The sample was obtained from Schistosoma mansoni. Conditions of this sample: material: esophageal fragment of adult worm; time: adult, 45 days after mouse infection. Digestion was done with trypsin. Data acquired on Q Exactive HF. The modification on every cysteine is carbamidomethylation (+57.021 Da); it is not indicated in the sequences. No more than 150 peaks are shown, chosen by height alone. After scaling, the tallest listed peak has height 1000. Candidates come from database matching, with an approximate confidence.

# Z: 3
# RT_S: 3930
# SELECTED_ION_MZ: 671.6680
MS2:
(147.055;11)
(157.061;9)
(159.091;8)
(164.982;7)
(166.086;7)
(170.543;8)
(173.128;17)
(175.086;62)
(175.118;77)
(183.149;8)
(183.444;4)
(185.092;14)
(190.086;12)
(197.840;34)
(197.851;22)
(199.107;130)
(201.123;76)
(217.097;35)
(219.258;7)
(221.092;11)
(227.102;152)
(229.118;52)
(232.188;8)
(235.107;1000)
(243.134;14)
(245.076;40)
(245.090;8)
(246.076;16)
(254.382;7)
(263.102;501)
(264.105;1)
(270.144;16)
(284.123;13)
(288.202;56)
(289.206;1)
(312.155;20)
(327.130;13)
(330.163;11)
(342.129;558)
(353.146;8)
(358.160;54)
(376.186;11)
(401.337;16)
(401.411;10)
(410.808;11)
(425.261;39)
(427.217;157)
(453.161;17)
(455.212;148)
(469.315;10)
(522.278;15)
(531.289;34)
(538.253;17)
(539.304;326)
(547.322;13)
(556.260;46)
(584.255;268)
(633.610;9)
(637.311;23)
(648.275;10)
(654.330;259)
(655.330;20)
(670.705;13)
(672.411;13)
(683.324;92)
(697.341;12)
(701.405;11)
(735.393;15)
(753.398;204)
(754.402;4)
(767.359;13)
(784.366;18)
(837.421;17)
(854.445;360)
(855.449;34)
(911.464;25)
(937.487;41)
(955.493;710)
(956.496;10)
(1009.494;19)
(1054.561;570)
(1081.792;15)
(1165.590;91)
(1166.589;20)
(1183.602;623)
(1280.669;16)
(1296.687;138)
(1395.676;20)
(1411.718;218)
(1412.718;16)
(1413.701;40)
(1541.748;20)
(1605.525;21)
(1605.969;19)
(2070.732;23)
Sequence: DFLPEDIEVTTVDNHLR
Posterior probability: 99%
Next best: n/a
Modified residues: none
Calculated monoisotopic mass: 2011.9851 Da
Matched intensity: 87%
Cleavages seen: 14 of 16
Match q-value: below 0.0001
Neutral mass: 2011.982 Da
Fragment matches: 173.13 int(VT-CO); 175.12 y1; 199.11 int(PE-CO); 201.12 int(VT); 227.10 int(PE); 229.12 int(DI); 235.11 a2; 243.13 int(IE); 245.08 int(ED); 245.09 b2-H2O; 263.10 b2; 264.11 b2+i; 288.20 y2; 289.21 y2+i; 312.16 int(EVT-H2O); 330.16 int(EVT); 342.13 int(PED); 358.16 int(EDI); 376.19 b3; 425.26 y3; 455.21 int(LPED); 522.28 y4-NH3; 539.30 y4; 584.26 int(PEDIE); 654.33 y5; 655.33 y5+i; 683.32 int(PEDIEV); 735.39 y6-H2O; 753.40 y6; 754.40 y6+i; 837.42 y7-NH3; 854.45 y7; 855.45 y7+i; 937.49 y8-H2O; 955.49 y8; 956.50 y8+i; 1054.56 y9; 1165.59 y10-H2O; 1166.59 y10-H2O+i; 1183.60 y10; 1296.69 y11; 1411.72 y12; 1412.72 y12+i